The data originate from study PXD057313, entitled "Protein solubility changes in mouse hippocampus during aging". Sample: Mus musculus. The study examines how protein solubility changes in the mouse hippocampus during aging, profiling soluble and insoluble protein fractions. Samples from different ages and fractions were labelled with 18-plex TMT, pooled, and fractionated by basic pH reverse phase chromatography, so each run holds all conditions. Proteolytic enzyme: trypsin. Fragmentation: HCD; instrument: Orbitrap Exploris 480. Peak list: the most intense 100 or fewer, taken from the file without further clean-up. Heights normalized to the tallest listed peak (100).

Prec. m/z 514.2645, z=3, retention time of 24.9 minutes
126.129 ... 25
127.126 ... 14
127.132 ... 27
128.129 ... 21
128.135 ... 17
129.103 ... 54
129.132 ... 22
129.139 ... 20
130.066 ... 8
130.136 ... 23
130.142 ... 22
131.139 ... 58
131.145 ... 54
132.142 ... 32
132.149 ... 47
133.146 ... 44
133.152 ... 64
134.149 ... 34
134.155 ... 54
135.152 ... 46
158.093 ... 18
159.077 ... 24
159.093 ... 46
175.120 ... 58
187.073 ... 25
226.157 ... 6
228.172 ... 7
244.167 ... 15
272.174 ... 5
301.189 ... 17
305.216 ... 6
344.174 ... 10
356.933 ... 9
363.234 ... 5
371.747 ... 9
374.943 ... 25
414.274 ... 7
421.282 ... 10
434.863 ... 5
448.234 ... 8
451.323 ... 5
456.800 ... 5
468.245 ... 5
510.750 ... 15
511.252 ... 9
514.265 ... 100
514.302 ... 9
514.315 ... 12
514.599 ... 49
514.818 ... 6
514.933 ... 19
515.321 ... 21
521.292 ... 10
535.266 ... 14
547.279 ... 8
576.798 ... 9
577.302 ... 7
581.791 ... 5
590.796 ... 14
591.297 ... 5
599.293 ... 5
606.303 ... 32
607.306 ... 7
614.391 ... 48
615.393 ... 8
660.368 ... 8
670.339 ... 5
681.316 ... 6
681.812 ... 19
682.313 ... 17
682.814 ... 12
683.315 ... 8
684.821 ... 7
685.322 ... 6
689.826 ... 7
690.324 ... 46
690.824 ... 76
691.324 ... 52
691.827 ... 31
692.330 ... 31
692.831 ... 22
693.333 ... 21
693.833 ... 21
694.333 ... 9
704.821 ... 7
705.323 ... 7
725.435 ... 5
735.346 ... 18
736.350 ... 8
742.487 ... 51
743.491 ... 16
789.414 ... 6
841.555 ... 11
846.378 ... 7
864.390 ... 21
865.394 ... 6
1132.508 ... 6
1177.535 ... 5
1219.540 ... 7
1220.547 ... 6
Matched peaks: 175.12 is y1, 448.23 is y3, 535.27 is y4, 606.30 is y5, 735.35 is y6, 864.39 is y7, 510.75 is y8²⁺, 521.29 is b2, 468.25 is b5²⁺, 547.28 is b7²⁺, 590.80 is b8²⁺, 158.09 is y1-NH3, 344.17 is y2-NH3, 846.38 is y7-H2O, 1132.51 is y9-NH3, 660.37 is b3-NH3, 789.41 is b4-NH3, 581.79 is b8-H2O²⁺, 514.27 is prec³⁺, 159.09 is imm W, 305.22 is whole tag, 126.13 is reporter ion, 127.13 is reporter ion, 127.13 is reporter ion, 128.13 is reporter ion, 128.14 is reporter ion, 129.13 is reporter ion, 129.14 is reporter ion, 130.14 is reporter ion, 130.14 is reporter ion, 131.14 is reporter ion, 131.15 is reporter ion, 132.14 is reporter ion, 132.15 is reporter ion, 133.15 is reporter ion, 133.15 is reporter ion, 134.15 is reporter ion, 134.16 is reporter ion, 135.15 is reporter ion, 511.25 is y8²⁺ 13C, 514.60 is prec³⁺ 13C, 514.93 is prec³⁺ 13C2, 591.30 is b8²⁺ 13C, 607.31 is y5 13C, 736.35 is y6 13C, 865.39 is y7 13C
Peptide: [TMTpro]-SEREEASSWR (99%)
PTMs: a TMTpro tag on the N-terminus; Formula: C58[13C]7H102N18[15N]2O23; Matched intensity: 57%; Backbone bonds with an ion: 8 of 9; Measured neutral mass: 1539.772 Da; Order not fixed by the main ion series: S1-E2